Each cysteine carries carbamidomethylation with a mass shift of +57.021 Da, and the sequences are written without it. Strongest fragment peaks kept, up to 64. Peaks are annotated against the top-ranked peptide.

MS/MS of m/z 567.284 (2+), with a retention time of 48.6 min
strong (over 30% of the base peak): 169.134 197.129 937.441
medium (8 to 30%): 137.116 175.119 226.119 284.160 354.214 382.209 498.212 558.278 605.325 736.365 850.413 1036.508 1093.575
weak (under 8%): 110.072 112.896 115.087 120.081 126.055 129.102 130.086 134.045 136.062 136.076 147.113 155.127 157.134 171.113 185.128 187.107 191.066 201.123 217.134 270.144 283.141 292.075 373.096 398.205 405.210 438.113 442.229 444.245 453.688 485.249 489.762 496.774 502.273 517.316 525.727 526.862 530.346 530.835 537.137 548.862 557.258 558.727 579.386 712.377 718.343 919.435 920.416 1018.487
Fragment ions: {"y1 +R": 175.12, "y3 +TE": 405.21, "y5 +SI": 605.33, "y6 +M": 736.37, "y7 +N": 850.41, "y8 +S": 937.44, "y9 +V": 1036.51, "b2 +PV": 197.13, "b3 +S": 284.16, "b4 +N": 398.21, "y8-H2O": 919.44, "y8-NH3": 920.42, "a2": 169.13, "p-H2O++": 558.28, "internal-VS": 187.11, "internal-SI": 201.12}
Peptide call: PVSNMSITER, probability 0.99
Modified residues: none | Share of listed intensity explained: 65% | Protein: Lipopolysaccharide-responsive and beige-like anchor protein (LRBA, P50851) | Taxon: Homo sapiens | Precursor neutral mass: 1132.553 Da | Residues whose order the peaks leave open: S6-I7, T8-E9

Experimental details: Sample source (organism): Homo sapiens. Sample details: material: cells; strain: 143B.TK- and its rho0 derivative (mixed); method: SILAC labelling, Q Exactive; silac mix: rho0 cells versus parental 143B.TK- cells. Which fragmentation method? HCD.